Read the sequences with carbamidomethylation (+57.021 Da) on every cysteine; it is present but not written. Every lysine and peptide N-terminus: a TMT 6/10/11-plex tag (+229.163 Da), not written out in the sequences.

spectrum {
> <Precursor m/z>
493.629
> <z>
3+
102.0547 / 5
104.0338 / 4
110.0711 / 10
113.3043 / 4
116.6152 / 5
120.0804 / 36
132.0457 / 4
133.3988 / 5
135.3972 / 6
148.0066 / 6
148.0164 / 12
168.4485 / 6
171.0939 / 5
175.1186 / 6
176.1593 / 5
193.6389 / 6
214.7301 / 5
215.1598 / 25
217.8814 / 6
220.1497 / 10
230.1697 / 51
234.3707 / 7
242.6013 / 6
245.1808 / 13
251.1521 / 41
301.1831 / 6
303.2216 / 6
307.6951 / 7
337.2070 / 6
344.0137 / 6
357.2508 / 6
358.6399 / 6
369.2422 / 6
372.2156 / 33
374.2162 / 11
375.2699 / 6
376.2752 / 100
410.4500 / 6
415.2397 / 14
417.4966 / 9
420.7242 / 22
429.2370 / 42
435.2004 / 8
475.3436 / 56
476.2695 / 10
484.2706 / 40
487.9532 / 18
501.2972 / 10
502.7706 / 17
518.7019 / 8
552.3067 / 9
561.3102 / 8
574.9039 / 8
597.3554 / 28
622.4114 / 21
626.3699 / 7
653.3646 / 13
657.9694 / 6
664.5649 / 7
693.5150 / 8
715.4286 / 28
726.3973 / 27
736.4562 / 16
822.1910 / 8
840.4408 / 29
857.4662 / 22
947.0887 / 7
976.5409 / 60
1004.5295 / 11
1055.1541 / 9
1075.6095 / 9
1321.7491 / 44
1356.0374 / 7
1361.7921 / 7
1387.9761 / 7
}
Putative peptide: RDLENFVK
Match confidence: 99%
Lower-ranked matches: none in contention
Formula: C61[13C]8H113N15[15N]2O18
Calculated mass: 1477.8659 Da
Backbone bonds with an ion: 7 of 7
Protein: Utrophin (Utrn, E9Q6R7)
Neutral mass: 1477.865 Da
Order not fixed by the main ion series: none
Peak annotations: 376.2752 y1 +K, 475.3436 y2 +V, 622.4114 y3 +F, 736.4562 y4 +N, 193.6389 b1^2 +R, 501.2972 b2 +D, 251.1521 b2^2, 307.6951 b3^2 +L, 372.2156 b4^2 +E, 857.4662 b5 +N, 429.2370 b5^2, 1004.5295 b6 +F, 502.7706 b6^2, 552.3067 b7^2 +V, 484.2706 b2-NH3, 597.3554 b3-NH3, 726.3973 b4-NH3, 840.4408 b5-NH3, 420.7242 b5-NH3^2, 976.5409 a6, 487.9532 prec-NH3^3, 102.0547 E immonium, 120.0804 F immonium, 230.1697 intact tag

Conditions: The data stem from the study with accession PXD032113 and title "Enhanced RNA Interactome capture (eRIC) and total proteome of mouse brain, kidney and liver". The material is from Mus musculus. Ex vivo enhanced RNA interactome capture (eRIC) was used to define the RNA-bound proteomes of mouse brain, kidney and liver, comparing UV-crosslinked organ cryosections with non-crosslinked controls and with the total proteome input. Sample conditions: strain: C57BL/6J; genotype: wild type. Digest: trypsin. What were the spectra measured on? Orbitrap Fusion Lumos.